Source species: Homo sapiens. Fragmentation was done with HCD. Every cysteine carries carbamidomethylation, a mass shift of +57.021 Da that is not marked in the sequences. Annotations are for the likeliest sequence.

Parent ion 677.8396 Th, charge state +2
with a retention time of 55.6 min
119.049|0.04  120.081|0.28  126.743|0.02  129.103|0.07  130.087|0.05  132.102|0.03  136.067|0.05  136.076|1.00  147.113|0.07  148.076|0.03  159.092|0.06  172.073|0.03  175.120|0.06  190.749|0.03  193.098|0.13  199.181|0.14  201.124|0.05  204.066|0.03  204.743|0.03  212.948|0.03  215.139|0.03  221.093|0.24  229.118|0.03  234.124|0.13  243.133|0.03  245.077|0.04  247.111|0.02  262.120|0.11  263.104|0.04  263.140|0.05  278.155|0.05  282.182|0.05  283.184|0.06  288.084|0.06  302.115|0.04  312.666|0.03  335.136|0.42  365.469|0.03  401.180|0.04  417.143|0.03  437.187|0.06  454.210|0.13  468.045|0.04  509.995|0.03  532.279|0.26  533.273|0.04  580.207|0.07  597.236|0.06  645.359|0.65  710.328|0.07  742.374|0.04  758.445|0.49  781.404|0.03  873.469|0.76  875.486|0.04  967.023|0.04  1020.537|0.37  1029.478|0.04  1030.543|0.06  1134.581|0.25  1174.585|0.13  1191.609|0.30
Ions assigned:
imm Y	136.076
y(7)	873.469
y(5)	645.359
y(6)	758.445
b(3)	335.136
y(8)	1020.537
y(10)	1191.609
imm F	120.081
y(4)	532.279
y(9)	1134.581
b(2)	221.093
y(10)-NH3	1174.585
int. NF-CO	234.124
a(2)	193.098
int. NF	262.120
b(5)-NH3	580.207
b(6)	710.328
b(5)	597.236
int. DI-CO	201.124
int. FD	263.104
int. RDE	401.180
int. DE	245.077
y(2)-H2O	243.133
int. DI	229.118
y(1)	132.102
int. GN	172.073
Suggested sequence: YGNFDILRDEL
Estimated confidence: 99%
PTMs: none
Calculated mass: 1353.6565 Da
Precursor mass error: +6.0 ppm
Backbone bonds with an ion: 8 of 10
Measured neutral mass: 1353.665 Da